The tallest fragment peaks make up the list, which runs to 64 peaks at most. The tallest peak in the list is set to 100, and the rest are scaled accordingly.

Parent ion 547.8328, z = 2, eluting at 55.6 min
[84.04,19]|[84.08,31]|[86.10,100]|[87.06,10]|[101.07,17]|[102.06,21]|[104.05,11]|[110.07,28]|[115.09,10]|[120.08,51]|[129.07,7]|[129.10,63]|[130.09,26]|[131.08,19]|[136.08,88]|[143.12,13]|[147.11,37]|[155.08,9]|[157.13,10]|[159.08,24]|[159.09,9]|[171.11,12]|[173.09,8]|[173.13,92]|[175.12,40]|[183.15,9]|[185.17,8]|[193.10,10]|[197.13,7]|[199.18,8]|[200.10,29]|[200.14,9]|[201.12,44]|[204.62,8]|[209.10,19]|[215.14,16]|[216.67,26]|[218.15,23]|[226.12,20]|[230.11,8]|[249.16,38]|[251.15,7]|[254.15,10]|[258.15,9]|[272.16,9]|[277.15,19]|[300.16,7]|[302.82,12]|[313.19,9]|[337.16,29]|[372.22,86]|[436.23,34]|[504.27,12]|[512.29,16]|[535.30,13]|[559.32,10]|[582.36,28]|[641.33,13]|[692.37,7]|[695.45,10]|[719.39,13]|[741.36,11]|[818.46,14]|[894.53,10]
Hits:
#1 SIAQLPIPQK | near certain
Modified residues: none | Elemental formula: C50H87N13O14 | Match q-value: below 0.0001 | Measured neutral mass: 1093.651 Da
Assignments: 147.11 y1; 372.22 y3; 582.36 y5; 695.45 y6; 201.12 b2; 272.16 b3; 129.10 y1-H2O; 130.09 y1-NH3; 258.15 y2-NH3; 173.13 a2; 313.19 int IAQ; 84.04 imm. Q-NH3; 84.08 imm. K-NH3; 86.10 imm. L/I; 101.07 imm. Q
Likely interfering peptide: AHQVVEDGYEFFAK (3+), giving 209.10 b2; 218.15 y2; 337.16 b3; 436.23 b4; 512.29 y4; 535.30 b5; 641.33 y5

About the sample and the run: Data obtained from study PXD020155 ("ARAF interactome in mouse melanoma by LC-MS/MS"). Sampled organism(s): Mus musculus. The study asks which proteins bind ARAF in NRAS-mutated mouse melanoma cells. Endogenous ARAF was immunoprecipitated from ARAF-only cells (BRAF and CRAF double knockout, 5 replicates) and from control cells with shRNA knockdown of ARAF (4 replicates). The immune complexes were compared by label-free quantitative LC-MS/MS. The sample: strain: NRAS-mutated mouse melanoma cells; material: cultured melanoma cells; medium: HAM F-12 with 10% fetal bovine serum; extract: anti-ARAF immunoprecipitation, on-bead tryptic digest. Proteins were subjected to digestion with trypsin. Fragmentation by HCD; spectra measured on Q Exactive HF-X.